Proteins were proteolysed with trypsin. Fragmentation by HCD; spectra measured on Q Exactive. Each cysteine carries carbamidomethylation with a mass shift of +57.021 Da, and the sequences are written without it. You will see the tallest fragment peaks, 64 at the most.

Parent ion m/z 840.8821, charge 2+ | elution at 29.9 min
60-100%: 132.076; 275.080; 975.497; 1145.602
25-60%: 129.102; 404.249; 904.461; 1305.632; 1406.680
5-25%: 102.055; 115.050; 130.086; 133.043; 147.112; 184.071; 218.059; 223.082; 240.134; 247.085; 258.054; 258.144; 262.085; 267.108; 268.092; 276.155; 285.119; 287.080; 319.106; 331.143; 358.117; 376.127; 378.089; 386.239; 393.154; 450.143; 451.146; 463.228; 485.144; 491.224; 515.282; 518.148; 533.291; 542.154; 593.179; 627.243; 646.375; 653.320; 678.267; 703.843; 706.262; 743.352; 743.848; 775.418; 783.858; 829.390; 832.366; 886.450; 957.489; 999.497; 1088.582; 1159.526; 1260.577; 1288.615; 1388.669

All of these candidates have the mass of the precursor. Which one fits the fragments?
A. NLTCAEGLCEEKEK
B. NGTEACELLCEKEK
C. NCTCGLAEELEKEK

Option: C; peptide: NCTCGLAEELEKEK.

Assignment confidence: 0.99
Peak assignments:
102.055,imm. E
129.102,y1-H2O
130.086,y1-NH3
133.043,imm. C(cam)
147.112,y1
218.059,internal-CG
247.085,a2
258.054,b2-NH3
258.144,y2-H2O
262.085,internal-CT
275.080,b2
276.155,y2
319.106,internal-TCG
331.143,internal-CGL
358.117,b3-H2O
376.127,b3
386.239,y3-H2O
404.249,y3
515.282,y4-H2O
518.148,b4-H2O
533.291,y4
593.179,b5
646.375,y5
653.320,y11 2+
678.267,a6
703.843,y12 2+
706.262,b6
775.418,y6
783.858,y13 2+
832.366,precursor-NH3 2+
886.450,y7-H2O
904.461,y7
957.489,y8-H2O
975.497,y8
1088.582,y9
1145.602,y10
1288.615,y11-NH3
1305.632,y11
1388.669,y12-H2O
1406.680,y12